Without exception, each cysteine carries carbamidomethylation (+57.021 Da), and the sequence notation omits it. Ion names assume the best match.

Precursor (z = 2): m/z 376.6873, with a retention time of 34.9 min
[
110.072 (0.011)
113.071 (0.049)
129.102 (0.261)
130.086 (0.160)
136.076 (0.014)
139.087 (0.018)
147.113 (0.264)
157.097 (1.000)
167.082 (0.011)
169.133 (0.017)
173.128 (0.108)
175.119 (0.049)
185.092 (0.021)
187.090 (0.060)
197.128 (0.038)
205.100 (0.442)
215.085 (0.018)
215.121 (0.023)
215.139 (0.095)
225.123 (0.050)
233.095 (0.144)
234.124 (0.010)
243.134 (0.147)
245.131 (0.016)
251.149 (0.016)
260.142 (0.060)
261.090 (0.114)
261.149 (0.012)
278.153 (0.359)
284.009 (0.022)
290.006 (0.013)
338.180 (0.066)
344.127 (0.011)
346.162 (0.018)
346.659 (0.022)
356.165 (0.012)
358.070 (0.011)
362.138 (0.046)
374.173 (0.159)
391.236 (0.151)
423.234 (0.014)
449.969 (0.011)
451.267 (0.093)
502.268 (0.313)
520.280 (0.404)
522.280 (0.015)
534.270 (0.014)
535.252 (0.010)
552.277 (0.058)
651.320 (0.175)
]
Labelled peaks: 147.113 -> y1 | 278.153 -> y2 | 391.236 -> y3 | 520.280 -> y4 | 651.320 -> y5 | 233.095 -> b2 | 362.138 -> b3 | 129.102 -> y1-H2O | 130.086 -> y1-NH3 | 260.142 -> y2-H2O | 502.268 -> y4-H2O | 215.085 -> b2-H2O | 344.127 -> b3-H2O | 205.100 -> a2 | 215.139 -> int. EL-CO | 225.123 -> int. EL-H2O | 243.134 -> int. EL | 245.131 -> int. LM | 261.090 -> int. ME | 356.165 -> int. MEL-H2O | 374.173 -> int. MEL
Putative IDs:
1. TMELMK 0.99
PTMs: none
Formula: C31H57N7O10S2
Precursor error: -1.0 ppm
Explained intensity: 65%
Cleavages seen: 5 of 5
Protein match: S-methylmethionine--homocysteine S-methyltransferase BHMT2 (BHMT2, Q9H2M3)

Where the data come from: Taxon: Homo sapiens. Proteins were proteolysed with trypsin. Fragment ions were generated by HCD.